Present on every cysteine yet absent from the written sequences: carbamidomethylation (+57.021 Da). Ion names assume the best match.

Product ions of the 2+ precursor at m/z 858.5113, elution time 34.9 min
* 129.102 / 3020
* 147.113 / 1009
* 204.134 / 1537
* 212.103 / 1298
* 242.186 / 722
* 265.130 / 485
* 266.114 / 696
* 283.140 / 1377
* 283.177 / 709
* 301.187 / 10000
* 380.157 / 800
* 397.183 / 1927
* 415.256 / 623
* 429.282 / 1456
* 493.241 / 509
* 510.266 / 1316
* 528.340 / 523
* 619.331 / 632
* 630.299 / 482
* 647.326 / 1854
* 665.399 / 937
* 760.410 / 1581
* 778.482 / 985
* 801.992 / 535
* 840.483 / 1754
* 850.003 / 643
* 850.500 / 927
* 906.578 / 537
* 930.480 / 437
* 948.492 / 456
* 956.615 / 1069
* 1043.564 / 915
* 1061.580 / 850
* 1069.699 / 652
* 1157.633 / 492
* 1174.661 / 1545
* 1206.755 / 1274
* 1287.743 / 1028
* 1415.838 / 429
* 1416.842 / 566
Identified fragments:
147.113 y1 +K
204.134 y2 +G
301.187 y3 +P
429.282 y4 +K
956.615 y9
1069.699 y10 +I
1206.755 y11 +H
212.103 b2 +NP
283.140 b3 +A
397.183 b4 +N
510.266 b5 +I
647.326 b6 +H
760.410 b7 +I
948.492 b9 +ST
1061.580 b10 +L
1174.661 b11 +L
1287.743 b12 +L
1415.838 b13 +K
129.102 y1-H2O
283.177 y3-H2O
265.130 b3-H2O
266.114 b3-NH3
380.157 b4-NH3
493.241 b5-NH3
630.299 b6-NH3
930.480 b9-H2O
1043.564 b10-H2O
1157.633 b11-NH3
619.331 a6
850.003 parent-NH3++
242.186 LK internal
415.256 ISTL internal
850.500 parent-NH3++ iso1
1416.842 b13 iso1
Match: NPANIHISTLLLKPGK
Confidence: very high
Modified residues: none | Calculated mass: 1715.0094 Da | Precursor error: -0.8 ppm | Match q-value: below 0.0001 | Stretches of unproven order: N1-P2, S8-T9

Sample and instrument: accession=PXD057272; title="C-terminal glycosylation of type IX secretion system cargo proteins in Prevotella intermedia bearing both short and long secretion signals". The biological source of the sample is Prevotella intermedia ATCC 25611 = DSM 20706. Experimental condition: strain: ATCC 25611; medium: brain-heart infusion and tryptic soy broth with hemin, vitamin K and cysteine; time: 24 h growth. Digested with trypsin. Which instrument? Orbitrap Fusion Lumos.